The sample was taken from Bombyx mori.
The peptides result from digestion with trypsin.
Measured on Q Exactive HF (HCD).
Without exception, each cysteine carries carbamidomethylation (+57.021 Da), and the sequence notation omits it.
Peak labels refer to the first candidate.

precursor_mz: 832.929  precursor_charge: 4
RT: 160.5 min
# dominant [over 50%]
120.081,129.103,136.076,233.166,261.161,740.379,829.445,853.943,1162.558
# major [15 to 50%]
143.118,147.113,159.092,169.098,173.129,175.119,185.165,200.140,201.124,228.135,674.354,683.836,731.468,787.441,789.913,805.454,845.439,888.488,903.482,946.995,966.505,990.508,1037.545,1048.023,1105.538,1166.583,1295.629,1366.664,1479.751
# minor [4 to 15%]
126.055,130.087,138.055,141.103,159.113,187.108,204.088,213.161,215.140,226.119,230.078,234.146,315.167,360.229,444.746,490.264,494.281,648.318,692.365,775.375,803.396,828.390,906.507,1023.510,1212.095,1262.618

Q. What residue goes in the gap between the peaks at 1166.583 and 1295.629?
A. Here the gap is 129.046, a match for glutamate (E) with its residue mass of 129.043.

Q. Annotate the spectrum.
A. 175.119 -> y1+, 490.264 -> y4+, 829.445 -> y7+, 966.505 -> y8+, 1037.545 -> y9+, 1166.583 -> y10+, 1295.629 -> y11+, 648.318 -> y11++, 1366.664 -> y12+, 683.836 -> y12++, 1479.751 -> y13+, 740.379 -> y13++, 789.913 -> y14++, 853.943 -> y15++, 903.482 -> y16++, 946.995 -> y17++, 990.508 -> y18++, 1048.023 -> y19++, 1105.538 -> y20++, 1162.558 -> y21++, 775.375 -> y21+++, 1212.095 -> y22++, 1262.618 -> y23++, 1023.510 -> y29+++, 261.161 -> b2+, 360.229 -> b3+, 692.365 -> b7+, 805.454 -> b8+, 674.354 -> b7-H2O+, 787.441 -> b8-H2O+, 888.488 -> b9-H2O+, 233.166 -> a2+, 159.113 -> int VS-CO, 169.098 -> int VS-H2O, 173.129 -> int TV-CO, 185.165 -> int VL-CO, 187.108 -> int VS, 200.140 -> int VQ-CO, 201.124 -> int TV, 213.161 -> int VL, 215.140 -> int TI, 228.135 -> int VQ, 230.078 -> int ND, 315.167 -> int TVN, 120.081 -> imm. F

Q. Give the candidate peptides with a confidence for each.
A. IFVSSGTITVNDDSSVQVLAEEAHPLESIDR
Confidence: very high